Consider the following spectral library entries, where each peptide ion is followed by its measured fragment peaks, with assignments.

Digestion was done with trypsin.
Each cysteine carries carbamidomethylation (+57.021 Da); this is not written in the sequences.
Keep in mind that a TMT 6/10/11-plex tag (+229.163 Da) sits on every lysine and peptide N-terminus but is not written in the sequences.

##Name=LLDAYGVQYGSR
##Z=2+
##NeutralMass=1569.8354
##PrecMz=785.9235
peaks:
136.076 = 691 "Imm-Y"
142.086 = 162
156.075 = 156
158.091 = 643 "y1-NH3+"
158.100 = 379
159.129 = 240
173.104 = 214
175.118 = 1000 "y1+"
188.164 = 371
230.169 = 280 "tag ion"
280.162 = 168
344.249 = 190
416.146 = 243
425.199 = 146
456.339 = 160 "b2+"
457.273 = 247
466.212 = 238
482.830 = 247
485.273 = 180
490.318 = 156
521.273 = 142
571.364 = 323 "b3+"
577.870 = 136
619.854 = 144
642.403 = 585 "b4+"
730.356 = 196
740.418 = 150
745.883 = 194
748.376 = 227 "y7-H2O+"
755.940 = 297
757.449 = 160
759.425 = 227
759.451 = 144
760.460 = 206
766.375 = 162 "y7+"
767.458 = 222
776.892 = 170
777.349 = 144
777.376 = 178
777.415 = 257 "parent-NH3++"
777.455 = 341
780.784 = 150
787.857 = 192
787.900 = 232
787.972 = 158
797.334 = 136
802.452 = 180
806.481 = 237
862.499 = 260 "b6+"
889.421 = 178
898.524 = 154
903.467 = 228
911.561 = 196
933.486 = 194
947.564 = 158
961.554 = 291 "b7+"
961.572 = 162
1001.497 = 259
1023.711 = 190
1064.602 = 194
1111.525 = 136
1126.469 = 210
1222.586 = 184
1228.596 = 559 "y11+"
Conf.: 99%

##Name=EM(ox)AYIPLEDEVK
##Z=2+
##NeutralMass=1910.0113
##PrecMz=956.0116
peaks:
118.141 = 27
136.074 = 74 "Imm-Y"
158.134 = 56
173.150 = 52
175.155 = 88
183.148 = 39
186.149 = 34
219.082 = 30
226.115 = 62
229.168 = 27
230.170 = 357 "tag ion"
233.166 = 32
249.159 = 28
260.200 = 25
331.215 = 45 "a1+"
376.270 = 69 "y1+"
447.209 = 25
459.276 = 32
473.245 = 34
475.344 = 137 "y2+"
485.289 = 42
549.286 = 25 "a3+"
577.283 = 104 "b3+"
600.221 = 25
604.391 = 118 "y3+"
605.384 = 53
622.342 = 36
651.370 = 33
651.406 = 53
675.374 = 28
676.352 = 52 "b4-CH4SO+"
677.343 = 48
719.415 = 56 "y4+"
729.354 = 35
740.341 = 162 "b4+"
789.432 = 154 "b5-CH4SO+"
821.466 = 33
824.430 = 31
845.485 = 33
848.451 = 32 "y5+"
849.459 = 62
853.428 = 302 "b5+"
855.438 = 100
878.457 = 33
880.991 = 31
882.973 = 32
888.978 = 33
915.499 = 33
922.922 = 32
923.506 = 123
924.012 = 1000 "parent-CH4SO++"
925.075 = 28
925.497 = 32
926.033 = 61
946.997 = 80
947.015 = 39 "parent-H2O++"
948.502 = 35
958.770 = 25
958.863 = 27
1056.589 = 36
1058.588 = 378 "y7+"
1059.617 = 119
1171.685 = 42 "y8+"
1690.879 = 35
Conf.: 99%

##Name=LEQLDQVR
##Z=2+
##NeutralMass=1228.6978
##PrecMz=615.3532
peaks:
112.086 = 102 "Imm-R-NH3"
120.078 = 53
132.068 = 52
133.059 = 86
134.097 = 47
142.096 = 120
147.074 = 52
157.133 = 48
158.090 = 355 "y1-NH3+"
158.140 = 61
159.132 = 127
161.141 = 47
169.105 = 54
173.146 = 52
175.118 = 1000 "y1+"
175.158 = 132
176.156 = 46
179.096 = 53
185.103 = 50
187.105 = 81
188.158 = 247
211.107 = 43
211.125 = 46
230.170 = 339 "tag ion"
276.174 = 47
315.257 = 78 "a1+"
368.191 = 72
402.245 = 265 "y3+"
415.727 = 44
472.296 = 115 "b2+"
473.305 = 87
500.247 = 49 "y4-NH3+"
539.331 = 44
580.322 = 56
593.353 = 48
594.325 = 159
594.337 = 85
594.662 = 63
600.352 = 88 "b3+"
601.648 = 59
606.838 = 87 "parent-NH3++"
628.381 = 53
630.351 = 43 "y5+"
676.362 = 45
713.430 = 117 "b4+"
713.449 = 48
720.363 = 47
720.378 = 88
758.416 = 207 "y6+"
776.916 = 80
790.418 = 49
812.444 = 66
828.463 = 493 "b5+"
845.428 = 110
887.458 = 194 "y7+"
928.530 = 60 "a6+"
943.591 = 49
956.529 = 156 "b6+"
1000.550 = 56
1001.541 = 56
1055.547 = 47
1056.602 = 53
1072.581 = 332
1074.572 = 215
Conf.: 99%

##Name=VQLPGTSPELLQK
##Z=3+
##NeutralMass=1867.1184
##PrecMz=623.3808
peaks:
116.070 = 41
123.090 = 41
132.068 = 42
141.099 = 72
143.081 = 82
148.059 = 40
151.084 = 42
155.084 = 74
157.098 = 51 "SP-CO internal"
159.076 = 79 "GT internal"
173.150 = 41
175.117 = 52
175.156 = 62
184.117 = 42
185.093 = 53 "SP internal"
186.143 = 43
199.109 = 162 "PE-CO internal"
218.153 = 40
227.101 = 404 "PE internal"
230.169 = 206 "tag ion"
231.169 = 41
232.179 = 39
329.235 = 111 "b1+"
370.196 = 45
376.273 = 228 "y1+"
390.247 = 40
412.216 = 38
425.752 = 45
433.261 = 41
442.322 = 57
456.293 = 110
457.292 = 230 "b2+"
465.276 = 58
478.798 = 69 "y6++"
487.308 = 67 "y2-NH3+"
503.328 = 50
504.333 = 538 "y2+"
522.816 = 48
542.382 = 176 "a3+"
570.380 = 1000 "b3+"
617.415 = 400 "y3+"
619.418 = 68
621.386 = 42
654.341 = 48
698.460 = 42
724.454 = 124 "b5+"
725.446 = 73
730.500 = 221 "y4+"
797.496 = 77
797.515 = 41
800.469 = 39
804.479 = 94
825.498 = 191 "b6+"
827.510 = 110
840.515 = 44
859.543 = 120 "y5+"
860.557 = 64
894.523 = 245 "b7-H2O+"
912.533 = 297 "b7+"
956.600 = 104 "y6+"
1088.676 = 67
1090.661 = 109
1090.683 = 50
1138.634 = 96 "b9+"
Conf.: 99%